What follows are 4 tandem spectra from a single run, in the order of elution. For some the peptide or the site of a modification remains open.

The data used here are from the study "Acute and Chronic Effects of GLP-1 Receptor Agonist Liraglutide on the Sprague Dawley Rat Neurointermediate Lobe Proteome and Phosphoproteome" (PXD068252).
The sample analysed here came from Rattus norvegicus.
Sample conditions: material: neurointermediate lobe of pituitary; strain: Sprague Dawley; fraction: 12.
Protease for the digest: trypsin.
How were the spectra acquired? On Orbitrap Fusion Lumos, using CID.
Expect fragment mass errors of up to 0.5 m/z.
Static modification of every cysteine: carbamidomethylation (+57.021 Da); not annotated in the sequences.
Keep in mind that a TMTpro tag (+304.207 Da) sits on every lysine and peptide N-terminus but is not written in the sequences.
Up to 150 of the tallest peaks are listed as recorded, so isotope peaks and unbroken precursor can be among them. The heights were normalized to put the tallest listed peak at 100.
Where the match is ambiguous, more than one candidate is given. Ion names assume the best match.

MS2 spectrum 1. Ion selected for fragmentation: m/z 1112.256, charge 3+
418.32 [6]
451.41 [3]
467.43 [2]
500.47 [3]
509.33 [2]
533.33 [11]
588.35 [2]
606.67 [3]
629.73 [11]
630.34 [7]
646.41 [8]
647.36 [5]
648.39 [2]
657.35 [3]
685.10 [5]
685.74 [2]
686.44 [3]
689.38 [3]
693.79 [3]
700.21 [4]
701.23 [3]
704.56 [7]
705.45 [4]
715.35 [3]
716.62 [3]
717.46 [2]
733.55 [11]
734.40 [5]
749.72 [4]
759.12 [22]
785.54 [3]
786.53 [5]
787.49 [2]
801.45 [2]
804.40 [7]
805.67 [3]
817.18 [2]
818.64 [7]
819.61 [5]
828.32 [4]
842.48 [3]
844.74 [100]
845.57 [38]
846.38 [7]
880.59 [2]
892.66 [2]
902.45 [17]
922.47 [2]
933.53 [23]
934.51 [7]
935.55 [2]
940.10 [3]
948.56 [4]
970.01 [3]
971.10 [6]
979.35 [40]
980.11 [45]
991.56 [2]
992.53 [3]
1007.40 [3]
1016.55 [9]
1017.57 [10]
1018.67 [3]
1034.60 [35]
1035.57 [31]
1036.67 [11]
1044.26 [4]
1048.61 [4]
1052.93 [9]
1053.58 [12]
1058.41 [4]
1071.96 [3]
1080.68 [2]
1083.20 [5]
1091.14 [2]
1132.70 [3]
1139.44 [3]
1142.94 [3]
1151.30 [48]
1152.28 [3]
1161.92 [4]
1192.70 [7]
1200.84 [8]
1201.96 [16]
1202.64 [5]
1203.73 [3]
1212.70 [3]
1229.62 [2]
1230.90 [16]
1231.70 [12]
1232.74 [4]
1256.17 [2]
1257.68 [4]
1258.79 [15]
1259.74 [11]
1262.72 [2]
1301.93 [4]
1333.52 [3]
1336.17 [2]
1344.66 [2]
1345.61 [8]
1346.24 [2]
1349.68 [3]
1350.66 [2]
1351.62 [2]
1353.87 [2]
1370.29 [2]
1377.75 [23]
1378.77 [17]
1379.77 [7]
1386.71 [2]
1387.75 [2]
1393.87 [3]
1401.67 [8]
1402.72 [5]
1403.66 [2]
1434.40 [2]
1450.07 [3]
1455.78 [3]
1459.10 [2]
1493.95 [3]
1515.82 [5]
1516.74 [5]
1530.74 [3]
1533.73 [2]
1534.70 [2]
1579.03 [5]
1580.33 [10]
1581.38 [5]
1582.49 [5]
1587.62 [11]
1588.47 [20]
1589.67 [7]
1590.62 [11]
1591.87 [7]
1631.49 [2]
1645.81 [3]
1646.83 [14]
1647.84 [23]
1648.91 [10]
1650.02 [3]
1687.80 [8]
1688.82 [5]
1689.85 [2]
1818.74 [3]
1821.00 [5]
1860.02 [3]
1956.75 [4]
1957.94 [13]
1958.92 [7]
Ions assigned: 451.41 y1+ +K, 704.56 y3+ +PR, 818.64 y4+ +N, 1048.61 y6+ +TE, 1258.79 y8+ +PL, 1515.82 y10+ +EQ, 1687.80 y12+ +GD, 844.74 y12++, 902.45 y13++ +N(deam), 1860.02 y14+ +G, 979.35 y15++ +P, 1052.93 y16++ +F, 418.32 b1+ +L, 533.33 b2+ +D, 646.41 b3+ +L, 733.55 b4+ +S, 804.40 b5+ +A, 933.53 b6+ +E, 1034.60 b7+ +T, 1377.75 b10+ +PVF, 1646.83 b13+ +PGN(deam), 686.44 y3-H2O+, 786.53 b5-H2O+, 1016.55 b7-H2O+, 1017.57 b7-NH3+, 1212.70 b9-H2O+, 734.40 b4+ M+1, 787.49 b5-H2O+ M+1, 934.51 b6+ M+1, 1018.67 b7-NH3+ M+1, 1259.74 y8+ M+1, 1378.77 b10+ M+1, 1516.74 y10+ M+1, 1688.82 y12+ M+1
First choice: LDLSAETPVFPGN(deam)GDEQPLTENPRK via the M+1 peak [0.85]
Source protein: Pro-opiomelanocortin (Pomc, P01194) | Species: Rattus norvegicus | Order not shown by the fragments: P8-V9, G14-D15, E16-Q17, P18-L19, T20-E21, P23-R24

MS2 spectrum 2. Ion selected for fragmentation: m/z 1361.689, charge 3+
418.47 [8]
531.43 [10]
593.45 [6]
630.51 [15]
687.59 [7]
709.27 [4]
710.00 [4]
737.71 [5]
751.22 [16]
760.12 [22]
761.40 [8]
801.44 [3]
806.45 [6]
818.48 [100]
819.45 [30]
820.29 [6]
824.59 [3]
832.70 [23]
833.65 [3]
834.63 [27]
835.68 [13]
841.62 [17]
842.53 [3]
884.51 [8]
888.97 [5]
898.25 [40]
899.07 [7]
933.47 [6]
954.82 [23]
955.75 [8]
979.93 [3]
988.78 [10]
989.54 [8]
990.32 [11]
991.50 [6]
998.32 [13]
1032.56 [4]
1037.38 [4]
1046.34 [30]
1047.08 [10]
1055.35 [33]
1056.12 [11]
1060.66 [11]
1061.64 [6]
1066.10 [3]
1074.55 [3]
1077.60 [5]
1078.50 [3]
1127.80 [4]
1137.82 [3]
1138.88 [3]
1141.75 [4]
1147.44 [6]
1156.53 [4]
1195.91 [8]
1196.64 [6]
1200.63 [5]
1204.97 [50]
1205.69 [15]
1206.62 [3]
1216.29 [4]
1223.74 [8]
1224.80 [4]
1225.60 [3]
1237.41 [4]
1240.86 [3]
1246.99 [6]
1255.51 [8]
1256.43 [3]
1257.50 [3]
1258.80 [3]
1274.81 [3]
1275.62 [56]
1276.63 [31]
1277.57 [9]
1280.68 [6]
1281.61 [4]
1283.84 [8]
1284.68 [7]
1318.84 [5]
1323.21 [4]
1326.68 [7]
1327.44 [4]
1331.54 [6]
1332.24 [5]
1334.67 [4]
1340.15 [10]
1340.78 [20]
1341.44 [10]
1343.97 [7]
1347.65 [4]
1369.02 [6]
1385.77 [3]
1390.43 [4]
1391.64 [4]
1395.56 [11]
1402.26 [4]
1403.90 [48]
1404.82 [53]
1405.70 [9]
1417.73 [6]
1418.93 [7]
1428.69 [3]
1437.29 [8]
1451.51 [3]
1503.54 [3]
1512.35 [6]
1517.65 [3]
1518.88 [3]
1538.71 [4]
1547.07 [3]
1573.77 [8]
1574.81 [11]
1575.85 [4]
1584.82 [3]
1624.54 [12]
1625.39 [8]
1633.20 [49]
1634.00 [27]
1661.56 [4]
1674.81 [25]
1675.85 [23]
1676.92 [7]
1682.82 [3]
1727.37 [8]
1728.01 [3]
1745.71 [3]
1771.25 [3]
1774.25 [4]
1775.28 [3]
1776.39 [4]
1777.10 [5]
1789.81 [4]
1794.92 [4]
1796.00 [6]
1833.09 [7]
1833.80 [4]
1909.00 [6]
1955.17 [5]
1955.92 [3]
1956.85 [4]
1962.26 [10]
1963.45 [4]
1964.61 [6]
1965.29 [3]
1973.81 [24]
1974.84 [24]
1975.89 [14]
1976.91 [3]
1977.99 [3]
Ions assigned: 593.45 y5+, 761.40 y7+ +PA, 818.48 y8+ +G, 933.47 y9+ +N(deam), 1077.60 y11+ +SG, 1275.62 y13+ +PT, 1403.90 y15+ +GA, 1573.77 y17+ +GI, 1674.81 y18+ +T, 1789.81 y19+ +D, 1776.39 y35++, 1833.09 y36++ +I, 531.43 b2+ +LI, 630.51 b3+ +V, 687.59 b4+ +G, 834.63 b5+ +F, 1060.66 b7+ +PE, 1223.74 b8+ +Y, 1280.68 b9+ +G, 1417.73 b10+ +H, 1518.88 b11+ +T, 760.12 b11++, 841.62 b12++ +Y, 898.25 b13++ +I, 954.82 b14++ +L, 998.32 b15++ +S, 1055.35 b16++ +N, 1204.97 b19++ +PSD, 1255.51 b20++ +T, 1283.84 b21++ +G, 1340.15 b22++ +I, 1633.20 b29++, 801.44 y8-NH3+, 1205.69 b8-H2O+, 1395.56 b24-H2O++, 819.45 y8+ M+1, 835.68 b5+ M+1, 1061.64 b7+ M+1, 1078.50 y11+ M+1, 1206.62 b8-H2O+ M+1, 1224.80 b8+ M+1, 1276.63 y13+ M+1, 1281.61 b9+ M+1, 1675.85 y18+ M+1
First choice: LIVGFPEYGHTYILSNPSDTGIGAPTSGN(deam)GPAGPYTR via the M+1 peak [0.90]
Order not shown by the fragments: P6-E7, P17-S18, G23-A24, P25-T26, S27-G28, P31-A32, G33-R37

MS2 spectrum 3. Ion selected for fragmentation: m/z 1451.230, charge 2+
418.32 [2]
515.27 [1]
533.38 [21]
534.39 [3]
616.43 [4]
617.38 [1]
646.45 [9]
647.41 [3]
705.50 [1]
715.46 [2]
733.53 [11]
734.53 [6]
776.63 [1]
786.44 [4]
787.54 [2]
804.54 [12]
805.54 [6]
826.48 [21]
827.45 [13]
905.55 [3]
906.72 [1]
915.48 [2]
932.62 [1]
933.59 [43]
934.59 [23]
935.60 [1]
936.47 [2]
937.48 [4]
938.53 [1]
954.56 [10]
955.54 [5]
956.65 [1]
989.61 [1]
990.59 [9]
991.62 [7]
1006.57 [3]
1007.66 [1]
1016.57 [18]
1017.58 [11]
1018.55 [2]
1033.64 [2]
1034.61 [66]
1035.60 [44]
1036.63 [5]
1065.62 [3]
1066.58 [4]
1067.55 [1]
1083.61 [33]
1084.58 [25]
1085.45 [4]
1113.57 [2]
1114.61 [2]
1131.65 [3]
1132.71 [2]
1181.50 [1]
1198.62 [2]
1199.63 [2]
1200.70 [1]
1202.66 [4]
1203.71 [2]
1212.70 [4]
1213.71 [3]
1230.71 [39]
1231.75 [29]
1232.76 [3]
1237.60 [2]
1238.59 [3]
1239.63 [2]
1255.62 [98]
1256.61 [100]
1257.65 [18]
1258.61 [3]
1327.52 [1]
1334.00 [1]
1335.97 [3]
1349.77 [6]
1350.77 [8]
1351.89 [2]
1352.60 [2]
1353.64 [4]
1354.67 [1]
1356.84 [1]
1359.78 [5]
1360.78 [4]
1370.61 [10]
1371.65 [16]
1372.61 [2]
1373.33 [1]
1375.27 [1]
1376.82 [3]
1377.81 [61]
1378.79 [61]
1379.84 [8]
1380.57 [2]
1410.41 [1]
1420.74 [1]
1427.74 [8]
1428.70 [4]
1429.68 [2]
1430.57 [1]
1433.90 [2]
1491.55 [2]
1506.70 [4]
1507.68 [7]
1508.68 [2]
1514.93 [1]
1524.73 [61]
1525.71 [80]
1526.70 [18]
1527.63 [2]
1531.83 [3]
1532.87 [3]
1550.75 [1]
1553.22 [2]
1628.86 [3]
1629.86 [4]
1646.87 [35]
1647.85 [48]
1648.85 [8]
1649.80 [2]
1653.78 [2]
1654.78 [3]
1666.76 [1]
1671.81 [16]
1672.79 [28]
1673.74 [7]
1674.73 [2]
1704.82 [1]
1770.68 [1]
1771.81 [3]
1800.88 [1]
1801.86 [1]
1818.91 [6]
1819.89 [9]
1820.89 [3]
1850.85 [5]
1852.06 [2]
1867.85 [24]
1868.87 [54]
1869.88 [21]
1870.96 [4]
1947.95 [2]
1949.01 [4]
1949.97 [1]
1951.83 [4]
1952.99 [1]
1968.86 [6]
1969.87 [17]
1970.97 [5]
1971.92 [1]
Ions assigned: 616.43 y5+, 826.48 y7+ +PL, 954.56 y8+ +Q, 1083.61 y9+ +E, 1198.62 y10+ +D, 1255.62 y11+ +G, 1370.61 y12+ +N(deam), 1427.74 y13+ +G, 1524.73 y14+ +P, 1671.81 y15+ +F, 1867.85 y17+ +PV, 418.32 b1+ +L, 533.38 b2+ +D, 646.45 b3+ +L, 733.53 b4+ +S, 804.54 b5+ +A, 933.59 b6+ +E, 1034.61 b7+ +T, 1131.65 b8+ +P, 1230.71 b9+ +V, 1377.81 b10+ +F, 1531.83 b12+ +PG, 1646.87 b13+ +N(deam), 1818.91 b15+ +GD, 1947.95 b16+ +E, 936.47 y8-H2O+, 937.48 y8-NH3+, 1065.62 y9-H2O+, 1066.58 y9-NH3+, 1238.59 y11-NH3+, 1353.64 y12-NH3+, 1506.70 y14-H2O+, 1507.68 y14-NH3+, 1654.78 y15-NH3+, 1850.85 y17-NH3+, 715.46 b4-H2O+, 786.44 b5-H2O+, 1016.57 b7-H2O+, 1113.57 b8-H2O+, 1212.70 b9-H2O+, 1359.78 b10-H2O+, 1628.86 b13-H2O+, 1629.86 b13-NH3+, 905.55 a6+, 1006.57 a7+, 1202.66 a9+, 1349.77 a10+, 534.39 b2+ M+1, 617.38 y5+ M+1, 647.41 b3+ M+1, 734.53 b4+ M+1, 805.54 b5+ M+1, 827.45 y7+ M+1, 938.53 y8-NH3+ M+1, 955.54 y8+ M+1, 1017.58 b7-H2O+ M+1, 1035.60 b7+ M+1, 1067.55 y9-NH3+ M+1, 1084.58 y9+ M+1, 1114.61 b8-H2O+ M+1, 1132.71 b8+ M+1, 1199.63 y10+ M+1, 1231.75 b9+ M+1, 1239.63 y11-NH3+ M+1, 1354.67 y12-NH3+ M+1, 1378.79 b10+ M+1, 1428.70 y13+ M+1, 1508.68 y14-NH3+ M+1, 1532.87 b12+ M+1
First choice: LDLSAETPVFPGN(deam)GDEQPLTENPR [0.99]
Source protein: Pro-opiomelanocortin (Pomc, P01194) | Species: Rattus norvegicus | Order not shown by the fragments: P18-L19, T20-R24

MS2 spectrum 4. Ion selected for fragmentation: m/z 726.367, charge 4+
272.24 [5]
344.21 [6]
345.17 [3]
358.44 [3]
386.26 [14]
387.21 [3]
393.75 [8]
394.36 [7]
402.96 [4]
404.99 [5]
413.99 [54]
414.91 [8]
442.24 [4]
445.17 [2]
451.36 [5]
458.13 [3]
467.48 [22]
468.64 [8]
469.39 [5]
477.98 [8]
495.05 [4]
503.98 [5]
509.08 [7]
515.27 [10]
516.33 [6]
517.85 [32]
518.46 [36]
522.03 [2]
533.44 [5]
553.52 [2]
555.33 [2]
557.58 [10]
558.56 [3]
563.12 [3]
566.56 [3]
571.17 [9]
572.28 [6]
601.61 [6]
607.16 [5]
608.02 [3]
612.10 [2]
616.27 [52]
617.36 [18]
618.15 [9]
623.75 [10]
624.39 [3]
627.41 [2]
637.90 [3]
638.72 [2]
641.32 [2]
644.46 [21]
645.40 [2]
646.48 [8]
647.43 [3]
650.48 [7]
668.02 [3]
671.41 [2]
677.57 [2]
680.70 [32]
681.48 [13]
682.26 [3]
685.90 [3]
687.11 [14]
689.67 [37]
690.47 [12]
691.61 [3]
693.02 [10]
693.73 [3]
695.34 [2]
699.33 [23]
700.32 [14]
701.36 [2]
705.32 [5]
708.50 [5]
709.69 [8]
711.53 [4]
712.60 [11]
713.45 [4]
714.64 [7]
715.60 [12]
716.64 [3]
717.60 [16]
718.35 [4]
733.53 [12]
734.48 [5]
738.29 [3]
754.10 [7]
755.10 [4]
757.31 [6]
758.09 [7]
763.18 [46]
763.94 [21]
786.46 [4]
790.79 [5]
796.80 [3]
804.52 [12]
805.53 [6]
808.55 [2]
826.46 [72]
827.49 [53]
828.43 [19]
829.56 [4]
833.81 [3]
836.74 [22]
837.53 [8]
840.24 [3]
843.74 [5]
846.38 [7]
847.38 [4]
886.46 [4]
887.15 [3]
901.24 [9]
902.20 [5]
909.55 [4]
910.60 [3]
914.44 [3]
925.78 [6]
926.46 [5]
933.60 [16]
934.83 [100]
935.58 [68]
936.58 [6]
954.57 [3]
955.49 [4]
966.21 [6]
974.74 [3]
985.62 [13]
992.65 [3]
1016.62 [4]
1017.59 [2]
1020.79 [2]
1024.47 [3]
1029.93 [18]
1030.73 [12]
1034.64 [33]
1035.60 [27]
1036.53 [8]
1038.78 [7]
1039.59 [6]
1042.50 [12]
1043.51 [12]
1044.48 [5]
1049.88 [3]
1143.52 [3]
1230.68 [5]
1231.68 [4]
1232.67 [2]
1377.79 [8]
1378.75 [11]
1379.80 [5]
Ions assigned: 272.24 y2+ +PR, 386.26 y3+ +N, 515.27 y4+ +E, 616.27 y5+ +T, 826.46 y7+ +PL, 413.99 y7++, 954.57 y8+ +Q, 477.98 y8++, 685.90 y12++, 763.18 y14++ +PG, 836.74 y15++ +F, 934.83 y17++ +PV, 533.44 b2+ +LD, 646.48 b3+ +L, 733.53 b4+ +S, 804.52 b5+ +A, 933.60 b6+ +E, 467.48 b6++, 1034.64 b7+ +T, 517.85 b7++, 1230.68 b9+ +PV, 1377.79 b10+ +F, 786.46 b5-H2O+, 1016.62 b7-H2O+, 901.24 b15-H2O++, 387.21 y3+ M+1, 617.36 y5+ M+1, 647.43 b3+ M+1, 734.48 b4+ M+1, 805.53 b5+ M+1, 1017.59 b7-H2O+ M+1, 1035.60 b7+ M+1, 1231.68 b9+ M+1
First choice: LDLSAETPVFPGN(deam)GDEQPLTENPR via the M+1 peak [0.75]; or LDLSAETPVFPGNGDEQ(deam)PLTENPR via the M+1 peak [0.10]
Source protein: Pro-opiomelanocortin (Pomc, P01194) | Species: Rattus norvegicus